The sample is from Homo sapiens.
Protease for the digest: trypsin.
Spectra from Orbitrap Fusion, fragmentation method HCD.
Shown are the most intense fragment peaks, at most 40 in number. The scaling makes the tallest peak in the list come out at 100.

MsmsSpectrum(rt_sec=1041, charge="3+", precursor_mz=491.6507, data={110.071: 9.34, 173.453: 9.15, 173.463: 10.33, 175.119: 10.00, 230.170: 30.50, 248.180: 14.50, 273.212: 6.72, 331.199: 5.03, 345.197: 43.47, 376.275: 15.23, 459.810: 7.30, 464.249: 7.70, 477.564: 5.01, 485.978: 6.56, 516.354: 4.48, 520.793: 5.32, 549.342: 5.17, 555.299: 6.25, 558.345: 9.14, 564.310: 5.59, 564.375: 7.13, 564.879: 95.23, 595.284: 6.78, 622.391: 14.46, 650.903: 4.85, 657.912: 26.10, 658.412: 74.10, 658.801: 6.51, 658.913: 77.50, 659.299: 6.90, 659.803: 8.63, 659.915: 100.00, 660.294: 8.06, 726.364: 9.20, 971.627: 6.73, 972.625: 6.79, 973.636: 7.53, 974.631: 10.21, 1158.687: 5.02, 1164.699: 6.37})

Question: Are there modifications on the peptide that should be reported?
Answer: Yes, specifically a TMT 6/10/11-plex tag on the N-terminus, a TMT 6/10/11-plex tag on K6 and a TMT 6/10/11-plex tag on K7.

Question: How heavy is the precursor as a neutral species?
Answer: The value is 1471.930 Da, the product of (m/z − 1.00728) and 3.

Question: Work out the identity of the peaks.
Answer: 376.275 [y1+ +K(+229.16)]; 459.810 [y4++ +QGK(+229.16)]; 516.354 [y5++ +L]; 564.879 [y6++ +P]; 345.197 [b1+ +(+229.16)-D]; 549.342 [b6++]; 485.978 [parent-NH3+++]; 230.170 [intact tag]

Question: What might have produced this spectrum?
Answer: (+229.16)-DPLQGK(+229.16)K(+229.16)
Posterior probability: 98%